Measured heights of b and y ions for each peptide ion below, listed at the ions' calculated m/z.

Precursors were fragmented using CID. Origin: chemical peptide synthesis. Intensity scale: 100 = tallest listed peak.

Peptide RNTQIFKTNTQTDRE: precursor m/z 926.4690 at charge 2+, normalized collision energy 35
271.151 1 b2
304.162 41 y2
372.199 1 b3
419.188 2 y3
444.756 1 b7^2+
482.720 1 y8^2+
495.280 1 b8^2+
500.258 7 b4
520.236 3 y4
546.768 1 y9^2+
552.301 1 b9^2+
613.342 14 b5
620.302 2 y10^2+
648.295 5 y5
666.855 2 b11^2+
717.378 1 b12^2+
740.873 1 y12^2+
749.342 11 y6
760.410 20 b6
774.892 7 b13^2+
848.418 10 y14^2+
852.942 100 b14^2+
863.385 51 y7
888.505 28 b7
964.433 16 y8
989.553 4 b8
1092.528 10 y9
1103.596 10 b9
1204.643 3 b10
1239.596 17 y10
1332.702 5 b11
1352.680 6 y11
1433.750 1 b12
1480.739 2 y12
1548.776 71 b13
1581.787 7 y13
1695.830 7 y14

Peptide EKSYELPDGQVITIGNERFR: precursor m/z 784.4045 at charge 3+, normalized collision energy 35
258.145 1 b2
304.169 1 y4^2+
322.187 1 y2
345.177 1 b3
361.191 1 y5^2+
389.701 1 y6^2+
424.213 1 b7^2+
446.243 1 y7^2+
478.288 1 y3
496.767 1 y8^2+
508.240 1 b4
510.238 1 b9^2+
553.309 1 y9^2+
574.267 1 b10^2+
607.331 1 y4
637.283 2 b5
666.873 1 y11^2+
680.343 1 b12^2+
695.383 21 y12^2+
721.374 1 y5
730.867 1 b13^2+
750.367 5 b6
752.897 3 y13^2+
778.395 1 y6
801.423 57 y14^2+
847.420 1 b7
857.965 55 y15^2+
872.941 1 b16^2+
891.480 1 y7
922.487 33 y16^2+
937.463 1 b17^2+
962.447 1 b8
992.527 1 y8
1004.018 31 y17^2+
1015.513 1 b18^2+
1047.534 100 y18^2+
1105.611 1 y9
1147.527 1 b10
1246.595 1 b11
1359.679 1 b12
1389.760 1 y12
1460.727 1 b13
1573.811 1 b14
1744.875 1 b16
1873.918 1 b17

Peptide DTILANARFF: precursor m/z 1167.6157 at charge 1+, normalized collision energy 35
330.166 1 b3
443.250 1 b4
469.256 1 y3
514.287 1 b5
540.293 2 y4
628.330 1 b6
654.336 2 y5
699.367 3 b7
725.373 1 y6
838.457 3 y7
855.468 14 b8
951.541 2 y8
1002.537 9 b9
1052.589 100 y9

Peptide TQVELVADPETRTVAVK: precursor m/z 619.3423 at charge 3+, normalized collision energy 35
230.114 11 b2
246.181 1 y2
259.171 1 y5^2+
317.218 1 y3
329.182 5 b3
337.221 1 y6^2+
387.745 1 y7^2+
416.287 1 y4
452.267 1 y8^2+
458.225 3 b4
500.793 31 y9^2+
517.334 1 y5
558.306 7 y10^2+
571.309 5 b5
593.825 11 y11^2+
643.359 10 y12^2+
670.346 4 b12^2+
670.377 4 b6
673.436 1 y6
699.901 13 y13^2+
720.870 1 b13^2+
741.414 2 b7
764.422 41 y14^2+
770.404 1 b14^2+
774.483 1 y7
805.923 2 b15^2+
813.957 100 y15^2+
855.457 1 b16^2+
856.441 5 b8
903.526 1 y8
953.494 1 b9
1000.579 1 y9
1082.536 1 b10
1115.605 1 y10
1339.685 1 b12

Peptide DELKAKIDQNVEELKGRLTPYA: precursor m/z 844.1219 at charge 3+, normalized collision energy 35
245.077 3 b2
253.118 2 y2
279.150 1 b5^2+
343.198 1 b6^2+
350.171 20 y3
358.161 6 b3
389.216 1 y7^2+
451.219 4 y4
453.264 3 y8^2+
457.253 2 b8^2+
486.256 3 b4
509.806 4 y9^2+
521.282 3 b9^2+
557.293 12 b5
564.303 1 y5
574.327 2 y10^2+
578.304 2 b10^2+
627.838 3 b11^2+
638.848 2 y11^2+
685.388 7 b6
688.383 12 y12^2+
692.359 4 b12^2+
720.404 5 y6
745.404 5 y13^2+
756.881 15 b13^2+
777.425 50 y7
798.472 14 b7
809.433 21 y14^2+
813.423 9 b14^2+
866.947 16 y15^2+
877.470 8 b15^2+
905.520 26 y8
913.499 19 b8
923.489 36 y16^2+
984.031 6 b17^2+
987.536 45 y17^2+
1018.604 16 y9
1023.055 82 y18^2+
1040.573 18 b18^2+
1041.557 6 b9
1087.102 20 y19^2+
1091.097 100 b19^2+
1139.624 2 b20^2+
1147.647 12 y10
1155.600 5 b10
1221.155 1 b21^2+
1254.669 4 b11
1276.690 16 y11
1375.758 2 y12
1383.711 6 b12
1489.801 1 y13
1512.754 3 b13
1617.859 2 y14
1625.838 2 b14
1732.886 1 y15
1753.933 1 b15
1810.954 1 b16

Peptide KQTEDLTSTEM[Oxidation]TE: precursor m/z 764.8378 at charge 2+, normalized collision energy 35
249.108 10 y2
257.161 1 b2
358.185 2 b6^2+
358.208 2 b3
396.144 14 y3
452.225 1 b8^2+
487.251 8 b4
525.186 9 y4
567.270 3 b10^2+
602.278 17 b5
626.234 25 y5
640.787 9 b11^2+
691.311 39 b12^2+
713.266 53 y6
715.362 65 b6
814.313 46 y7
816.410 100 b7
903.442 39 b8
927.398 12 y8
1004.490 30 b9
1042.424 10 y9
1133.532 36 b10
1171.467 3 y10
1272.515 5 y11
1280.568 29 b11
1381.615 2 b12
1400.573 1 y12

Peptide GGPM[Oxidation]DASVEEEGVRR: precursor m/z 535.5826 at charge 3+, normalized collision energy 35
166.114 1 y2^2+
175.119 2 y1
212.103 4 b3
244.159 3 y4^2+
308.680 6 y5^2+
331.220 1 y2
359.138 10 b4
373.201 10 y6^2+
430.288 1 y3
437.723 5 y7^2+
474.165 6 b5
487.257 14 y8^2+
487.310 14 y4
530.773 8 y9^2+
545.202 1 b6
566.291 49 y10^2+
616.353 1 y5
623.805 100 y11^2+
632.234 1 b7
697.322 51 y12^2+
731.303 2 b8
745.849 42 y13^2+
774.360 1 y14^2+
860.345 1 b9
874.438 1 y7
973.506 1 y8
989.388 1 b10
1118.431 1 b11
1175.452 1 b12
1246.602 1 y11

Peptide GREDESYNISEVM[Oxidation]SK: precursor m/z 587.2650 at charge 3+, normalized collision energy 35
172.090 1 b3^2+
214.130 1 b2
229.603 1 b4^2+
234.145 3 y2
294.125 1 b5^2+
305.149 1 y5^2+
337.641 1 b6^2+
343.172 1 b3
348.665 4 y6^2+
381.180 7 y3
405.207 8 y7^2+
419.172 5 b7^2+
458.199 5 b4
462.229 10 y8^2+
476.194 14 b8^2+
480.249 20 y4
532.736 55 b9^2+
543.760 3 y9^2+
576.252 30 b10^2+
609.291 21 y5
640.773 9 b11^2+
651.798 1 y11^2+
674.274 5 b6
690.307 7 b12^2+
696.323 100 y6
709.311 1 y12^2+
763.825 7 b13^2+
807.341 4 b14^2+
809.407 12 y7
837.337 9 b7
923.450 5 y8
951.380 14 b8
1064.464 3 b9
1086.514 1 y9
1151.496 1 b10
1173.546 1 y10
1280.539 1 b11

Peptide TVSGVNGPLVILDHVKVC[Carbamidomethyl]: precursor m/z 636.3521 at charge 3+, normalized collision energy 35
179.048 1 y1
201.123 3 b2
253.144 1 y4^2+
278.117 1 y2
288.155 1 b3
321.673 1 y5^2+
345.177 1 b4
379.187 1 y6^2+
406.212 1 y3
435.729 1 y7^2+
444.245 1 b5
492.271 1 y8^2+
505.280 1 y4
558.288 1 b6
598.347 1 y10^2+
642.339 1 y5
646.873 1 y11^2+
675.384 5 y12^2+
701.888 1 b14^2+
712.362 1 b8
732.406 27 y13^2+
751.422 1 b15^2+
757.366 1 y6
781.940 4 y14^2+
810.451 10 y15^2+
815.470 1 b16^2+
825.446 1 b9
853.967 100 y16^2+
865.004 1 b17^2+
870.450 1 y7
903.501 1 y17^2+
924.515 1 b10
983.534 1 y8
1037.599 1 b11
1082.603 1 y9
1150.683 1 b12
1195.687 1 y10
1265.710 1 b13
1292.740 1 y11
1349.761 1 y12

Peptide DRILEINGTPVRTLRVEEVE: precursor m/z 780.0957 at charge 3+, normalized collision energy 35
247.129 1 y2
272.135 3 b2
314.177 1 b5^2+
376.171 1 y3
385.219 1 b3
437.237 1 y7^2+
456.251 1 b8^2+
498.303 4 b4
505.214 1 y4
506.775 1 b9^2+
555.301 1 b10^2+
604.282 1 y5
615.346 2 y10^2+
627.346 13 b5
663.872 5 y11^2+
682.886 3 b12^2+
714.396 4 y12^2+
733.410 5 b13^2+
740.430 4 b6
742.907 100 y13^2+
760.384 7 y6
789.952 2 b14^2+
799.928 8 y14^2+
854.473 4 b7
856.471 36 y15^2+
873.468 3 y7
911.495 6 b8
917.536 1 b16^2+
920.992 16 y16^2+
974.515 6 y8
977.534 24 y17^2+
982.058 2 b17^2+
1012.542 7 b9
1034.076 39 y18^2+
1046.579 3 b18^2+
1096.113 3 b19^2+
1109.595 1 b10
1130.616 1 y9
1208.663 1 b11
1229.685 1 y10
1326.738 1 y11
1364.765 1 b12
1465.812 1 b13